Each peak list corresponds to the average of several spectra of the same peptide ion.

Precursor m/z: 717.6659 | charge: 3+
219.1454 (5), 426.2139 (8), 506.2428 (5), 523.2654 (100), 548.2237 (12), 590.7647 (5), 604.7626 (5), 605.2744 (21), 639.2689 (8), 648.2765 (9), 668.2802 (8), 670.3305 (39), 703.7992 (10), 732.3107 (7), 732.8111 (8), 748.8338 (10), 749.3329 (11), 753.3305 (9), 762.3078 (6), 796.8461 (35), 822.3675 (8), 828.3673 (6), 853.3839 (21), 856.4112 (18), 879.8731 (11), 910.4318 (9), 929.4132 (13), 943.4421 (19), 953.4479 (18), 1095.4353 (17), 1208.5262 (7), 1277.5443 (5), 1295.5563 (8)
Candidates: {"FGYQHEFADISWFPGHGR": 0.90}
PTMs: none
Theoretical neutral mass: 2149.9759 Da
Bonds covered: 8 of 17
Peaks accounted for: 426.2139 (y4); 506.2428 (y5-NH3); 523.2654 (y5); 548.2237 (b9++); 604.7626 (b10++); 639.2689 (b11-H2O++); 648.2765 (b11++); 670.3305 (y6); 732.3107 (b12-H2O++); 732.8111 (b12-NH3++); 762.3078 (b6); 828.3673 (y14++); 856.4112 (y7); 943.4421 (y8); 1095.4353 (b9); 1208.5262 (b10); 1277.5443 (b11-H2O); 1295.5563 (b11)

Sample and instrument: Organism of origin: Zea mays. Spectra were acquired by CID fragmentation.